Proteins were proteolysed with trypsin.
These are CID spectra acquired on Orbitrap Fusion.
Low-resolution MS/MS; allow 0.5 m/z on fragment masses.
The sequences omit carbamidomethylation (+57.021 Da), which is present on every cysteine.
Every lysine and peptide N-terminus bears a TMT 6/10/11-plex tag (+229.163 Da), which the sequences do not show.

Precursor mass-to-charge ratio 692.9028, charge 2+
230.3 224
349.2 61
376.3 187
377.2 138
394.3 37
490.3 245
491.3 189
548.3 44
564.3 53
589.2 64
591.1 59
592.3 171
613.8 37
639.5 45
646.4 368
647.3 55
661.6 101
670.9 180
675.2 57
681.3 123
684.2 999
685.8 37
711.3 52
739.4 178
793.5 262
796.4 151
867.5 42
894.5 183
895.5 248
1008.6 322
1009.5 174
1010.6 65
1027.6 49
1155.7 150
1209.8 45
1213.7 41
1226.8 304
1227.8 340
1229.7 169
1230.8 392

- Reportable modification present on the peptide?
  None to report.

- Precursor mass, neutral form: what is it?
  It is 1383.791 Da, since (m/z − 1.00728) × 2 gives that value.

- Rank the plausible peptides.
  FNTFGVNK
Certainty: 99%

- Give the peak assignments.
  m/z 349.2: a1
m/z 376.3: y1
m/z 377.2: b1
m/z 490.3: y2
m/z 491.3: b2
m/z 564.3: a3
m/z 589.2: y3
m/z 592.3: b3
m/z 646.4: y4
m/z 647.3: y4 isotope
m/z 684.2: parent-H2O 2+
m/z 711.3: a4
m/z 739.4: b4
m/z 793.5: y5
m/z 796.4: b5
m/z 867.5: a6
m/z 894.5: y6
m/z 895.5: b6
m/z 1008.6: y7

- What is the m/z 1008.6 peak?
  Peak at m/z 1008.6, assigned y7: the last 7 residues (NTFGVNK), charge 1+.

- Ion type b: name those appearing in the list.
  b1, b2, b3, b4, b5 and b6.

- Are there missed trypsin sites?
  Count: 0.